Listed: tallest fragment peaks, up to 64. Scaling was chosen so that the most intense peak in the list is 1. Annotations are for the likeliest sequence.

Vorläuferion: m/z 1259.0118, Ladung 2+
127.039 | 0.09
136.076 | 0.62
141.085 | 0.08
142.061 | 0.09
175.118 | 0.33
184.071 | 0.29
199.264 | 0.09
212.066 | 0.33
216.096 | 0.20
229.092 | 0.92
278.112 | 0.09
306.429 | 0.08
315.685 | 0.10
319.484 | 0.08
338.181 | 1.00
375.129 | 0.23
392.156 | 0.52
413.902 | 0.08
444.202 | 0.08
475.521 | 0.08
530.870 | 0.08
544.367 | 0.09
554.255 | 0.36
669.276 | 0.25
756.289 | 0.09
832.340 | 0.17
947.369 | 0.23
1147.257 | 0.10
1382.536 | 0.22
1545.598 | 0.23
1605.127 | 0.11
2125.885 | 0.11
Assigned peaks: Y immonium 136.076; y1 175.118; b2-NH3 212.066; int NT 216.096; b2 229.092; int NY 278.112; y2 338.181; b3-NH3 375.129; b3 392.156; y4 554.255; y5 669.276; y6 832.340; y7 947.369; y11 1382.536; y12 1545.598; y17 2125.885
ID: NNYNTTTYYSQGYDYDTDYR
Match confidence: 99%
Alternative assignments: none
Modifications: none; Theoretical neutral mass: 2516.0040 Da; Precursor error: +2.0 ppm; Backbone bonds with an ion: 10 of 19; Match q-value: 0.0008; Order not fixed by the main ion series: N4-Y8, S10-Y13, T17-D18

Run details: The proteins were cleaved with trypsin. The peptides were measured on Q Exactive. Multiply charged fragments may be listed at their singly charged m/z, since the data were charge-deconvoluted.